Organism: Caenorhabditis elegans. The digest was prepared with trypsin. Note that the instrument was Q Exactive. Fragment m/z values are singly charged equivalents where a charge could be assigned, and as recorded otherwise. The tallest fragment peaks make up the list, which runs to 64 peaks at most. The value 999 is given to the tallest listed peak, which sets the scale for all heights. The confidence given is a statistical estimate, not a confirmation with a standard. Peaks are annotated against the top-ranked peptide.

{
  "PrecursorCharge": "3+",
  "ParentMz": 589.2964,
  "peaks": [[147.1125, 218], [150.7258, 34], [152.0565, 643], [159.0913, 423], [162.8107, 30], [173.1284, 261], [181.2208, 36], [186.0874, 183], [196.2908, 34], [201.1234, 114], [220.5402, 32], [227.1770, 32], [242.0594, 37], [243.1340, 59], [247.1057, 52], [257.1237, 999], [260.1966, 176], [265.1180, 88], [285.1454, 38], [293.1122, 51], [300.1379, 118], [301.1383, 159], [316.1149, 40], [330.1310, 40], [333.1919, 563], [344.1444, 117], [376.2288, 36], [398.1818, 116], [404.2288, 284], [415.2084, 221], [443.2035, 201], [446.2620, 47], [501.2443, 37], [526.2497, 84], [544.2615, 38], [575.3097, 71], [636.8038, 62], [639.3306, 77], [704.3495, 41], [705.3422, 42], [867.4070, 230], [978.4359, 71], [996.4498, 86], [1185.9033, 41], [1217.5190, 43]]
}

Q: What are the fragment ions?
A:
147.11  y1 +K
260.20  y2 +I
446.26  y4 +AD
575.31  y5 +E
704.35  y6 +E
867.41  y7 +Y
996.45  y8 +E
201.12  b2 +TV
544.26  b5 +DDL
978.44  y8-H2O
526.25  b5-H2O
639.33  b6-H2O
173.13  a2
316.11  int. EAD
330.13  int. VDD
344.14  int. DDL

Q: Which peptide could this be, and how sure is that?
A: TVDDLLIEYEEADIK 0.99

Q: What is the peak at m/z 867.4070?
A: The annotation at m/z 867.4070 is y7, which stands for the last 7 residues (YEEADIK), charge 1+.

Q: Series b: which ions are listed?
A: b2 and b5.

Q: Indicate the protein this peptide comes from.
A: Mortality factor related protein 1 (mrg-1, A7DTF0), residues 179 to 193.